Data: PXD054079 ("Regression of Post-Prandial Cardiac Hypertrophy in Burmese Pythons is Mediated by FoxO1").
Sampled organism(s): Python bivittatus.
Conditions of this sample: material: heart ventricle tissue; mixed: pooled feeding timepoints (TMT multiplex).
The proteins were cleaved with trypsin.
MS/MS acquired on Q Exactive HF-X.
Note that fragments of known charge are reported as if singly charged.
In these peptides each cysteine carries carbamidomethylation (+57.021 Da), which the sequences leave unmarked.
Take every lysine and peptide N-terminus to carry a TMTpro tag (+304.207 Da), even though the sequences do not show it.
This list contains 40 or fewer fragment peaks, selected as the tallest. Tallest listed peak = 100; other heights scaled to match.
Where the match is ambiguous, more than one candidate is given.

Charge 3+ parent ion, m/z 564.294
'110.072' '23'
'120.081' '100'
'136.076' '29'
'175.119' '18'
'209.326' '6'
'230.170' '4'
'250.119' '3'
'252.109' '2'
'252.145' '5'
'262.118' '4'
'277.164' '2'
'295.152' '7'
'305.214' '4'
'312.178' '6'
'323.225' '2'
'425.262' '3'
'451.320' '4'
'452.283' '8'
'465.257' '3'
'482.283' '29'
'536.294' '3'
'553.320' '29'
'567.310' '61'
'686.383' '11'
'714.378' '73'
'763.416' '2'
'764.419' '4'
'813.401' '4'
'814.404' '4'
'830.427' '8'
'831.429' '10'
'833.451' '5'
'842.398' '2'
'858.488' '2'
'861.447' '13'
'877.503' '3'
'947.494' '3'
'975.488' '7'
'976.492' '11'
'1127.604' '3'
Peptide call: FDFFNYAGIHR [0.99]
Modifications: only the fixed ones | Theoretical neutral mass: 1689.8588 Da | Matched intensity: 87% | Cleavages seen: 10 of 10 | Protein match: Beta-glucuronidase (GUSB, A0A9F2WDU9) | Position in protein: 203-213 | Taxon: Python bivittatus | Observed mass: 1689.860 Da | Residues the ladder does not order: none
Peak assignments: 175.12 = y1 +R, 312.18 = y2 +H, 425.26 = y3 +I, 482.28 = y4 +G, 553.32 = y5 +A, 277.16 = y5²⁺, 830.43 = y7 +NY, 452.28 = b1 +F, 567.31 = b2 +D, 714.38 = b3 +F, 861.45 = b4 +F, 975.49 = b5 +N, 295.15 = y2-NH3, 465.26 = y4-NH3, 536.29 = y5-NH3, 813.40 = y7-NH3, 686.38 = a3, 833.45 = a4, 947.49 = a5, 262.12 = int. FN, 110.07 = immonium H, 120.08 = immonium F, 136.08 = immonium Y, 305.21 = whole tag